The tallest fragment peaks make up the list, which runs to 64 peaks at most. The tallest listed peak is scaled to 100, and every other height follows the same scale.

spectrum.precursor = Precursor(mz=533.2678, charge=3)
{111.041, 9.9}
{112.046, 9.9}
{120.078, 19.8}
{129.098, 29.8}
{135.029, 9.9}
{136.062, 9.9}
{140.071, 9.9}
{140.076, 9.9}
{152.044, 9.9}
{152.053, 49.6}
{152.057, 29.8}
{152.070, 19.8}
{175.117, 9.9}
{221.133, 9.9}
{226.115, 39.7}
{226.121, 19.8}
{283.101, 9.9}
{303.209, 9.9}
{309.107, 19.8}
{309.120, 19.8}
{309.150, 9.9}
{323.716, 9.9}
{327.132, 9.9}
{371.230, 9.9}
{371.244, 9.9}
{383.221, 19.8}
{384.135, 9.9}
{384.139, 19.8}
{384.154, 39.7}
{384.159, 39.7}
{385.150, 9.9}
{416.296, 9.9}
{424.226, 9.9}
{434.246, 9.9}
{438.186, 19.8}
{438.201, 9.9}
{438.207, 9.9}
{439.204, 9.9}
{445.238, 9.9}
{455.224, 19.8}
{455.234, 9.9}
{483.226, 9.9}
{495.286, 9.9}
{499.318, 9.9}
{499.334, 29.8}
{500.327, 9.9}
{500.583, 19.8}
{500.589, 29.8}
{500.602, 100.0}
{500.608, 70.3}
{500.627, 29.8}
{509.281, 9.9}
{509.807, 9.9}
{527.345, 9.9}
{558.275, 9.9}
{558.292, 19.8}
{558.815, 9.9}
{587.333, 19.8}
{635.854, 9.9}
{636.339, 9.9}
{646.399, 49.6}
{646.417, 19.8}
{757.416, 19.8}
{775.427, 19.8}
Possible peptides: {"[Gln->pyro-Glu]-QTNGVNKEFT[Phospho]LRK": "95%"}
Formula: C66H109N20O24P; Theoretical neutral mass: 1596.7661 Da; Bonds covered: 5 of 12; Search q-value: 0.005; Neutral mass: 1596.782 Da; Residues whose order the peaks leave open: Q1-N3, N6-T10, R12-K13
Fragment matches:
{111.041, 9.9} [unassigned]
{112.046, 9.9} [unassigned]
{120.078, 19.8} [unassigned]
{129.098, 29.8} [unassigned]
{135.029, 9.9} [unassigned]
{136.062, 9.9} [unassigned]
{140.071, 9.9} [unassigned]
{140.076, 9.9} [unassigned]
{152.044, 9.9} [unassigned]
{152.053, 49.6} [unassigned]
{152.057, 29.8} [unassigned]
{152.070, 19.8} [unassigned]
{175.117, 9.9} [unassigned]
{221.133, 9.9} [unassigned]
{226.115, 39.7} [unassigned]
{226.121, 19.8} [unassigned]
{283.101, 9.9} [unassigned]
{303.209, 9.9} [y2+]
{309.107, 19.8} [unassigned]
{309.120, 19.8} [b3-H2O+]
{309.150, 9.9} [unassigned]
{323.716, 9.9} [unassigned]
{327.132, 9.9} [b3+]
{371.230, 9.9} [unassigned]
{371.244, 9.9} [unassigned]
{383.221, 19.8} [unassigned]
{384.135, 9.9} [unassigned]
{384.139, 19.8} [unassigned]
{384.154, 39.7} [b4+]
{384.159, 39.7} [unassigned]
{385.150, 9.9} [unassigned]
{416.296, 9.9} [y3+]
{424.226, 9.9} [unassigned]
{434.246, 9.9} [unassigned]
{438.186, 19.8} [unassigned]
{438.201, 9.9} [unassigned]
{438.207, 9.9} [unassigned]
{439.204, 9.9} [unassigned]
{445.238, 9.9} [unassigned]
{455.224, 19.8} [unassigned]
{455.234, 9.9} [unassigned]
{483.226, 9.9} [b5+]
{495.286, 9.9} [unassigned]
{499.318, 9.9} [unassigned]
{499.334, 29.8} [y4-H3PO4+]
{500.327, 9.9} [unassigned]
{500.583, 19.8} [unassigned]
{500.589, 29.8} [unassigned]
{500.602, 100.0} [parent-H3PO4+++]
{500.608, 70.3} [unassigned]
{500.627, 29.8} [unassigned]
{509.281, 9.9} [unassigned]
{509.807, 9.9} [unassigned]
{527.345, 9.9} [unassigned]
{558.275, 9.9} [unassigned]
{558.292, 19.8} [y8++]
{558.815, 9.9} [unassigned]
{587.333, 19.8} [y10-H3PO4++]
{635.854, 9.9} [unassigned]
{636.339, 9.9} [y10++]
{646.399, 49.6} [y5-H3PO4+]
{646.417, 19.8} [unassigned]
{757.416, 19.8} [unassigned]
{775.427, 19.8} [unassigned]

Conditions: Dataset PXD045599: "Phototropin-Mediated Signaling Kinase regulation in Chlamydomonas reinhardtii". Organism: Chlamydomonas reinhardtii. The peptides result from digestion with trypsin. Instrument: TripleTOF 5600.